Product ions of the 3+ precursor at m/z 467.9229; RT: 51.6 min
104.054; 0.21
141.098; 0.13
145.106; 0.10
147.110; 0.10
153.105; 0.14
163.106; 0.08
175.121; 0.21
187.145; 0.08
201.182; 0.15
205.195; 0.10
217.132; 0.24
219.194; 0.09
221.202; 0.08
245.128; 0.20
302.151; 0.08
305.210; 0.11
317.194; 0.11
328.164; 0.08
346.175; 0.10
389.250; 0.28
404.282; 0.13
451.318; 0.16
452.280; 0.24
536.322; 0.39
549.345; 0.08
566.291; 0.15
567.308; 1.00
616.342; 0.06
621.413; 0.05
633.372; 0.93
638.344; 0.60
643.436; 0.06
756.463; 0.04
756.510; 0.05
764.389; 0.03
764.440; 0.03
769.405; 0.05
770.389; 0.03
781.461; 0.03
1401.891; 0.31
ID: (itraq8)-FDAMPFTLR, probability 0.99
PTMs: an iTRAQ 8-plex tag on the N-terminus
Elemental formula: C58[13C]7H100N15[15N]O16S
Monoisotopic mass: 1400.7429 Da
Precursor mass error: +2.8 ppm
Source protein: Proliferation-associated protein 2G4 (PA2G4, Q9UQ80)
Residues the ladder does not order: T7-L8
Matched peaks:
| m/z | ion |
|---|---|
| 567.308 | b2 |
| 633.372 | y5 |
| 638.344 | b3 |
| 536.322 | y4 |
| 389.250 | y3 |
| 452.280 | b1 |
| 217.132 | internal-PF-CO |
| 104.054 | immonium M |
| 175.121 | y1 |
| 245.128 | internal-PF |
| 317.194 | y5^2 |
| 305.210 | cleaved tag |
| 346.175 | internal-PFT |
| 328.164 | internal-PFT-H2O |
| 616.342 | y5-NH3 |

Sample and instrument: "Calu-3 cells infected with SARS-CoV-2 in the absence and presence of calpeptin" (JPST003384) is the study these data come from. This one is from Homo sapiens. Experimental condition: strain: Calu-3; material: cells. For digestion, trypsin was used. Note that the instrument was TripleTOF 5600.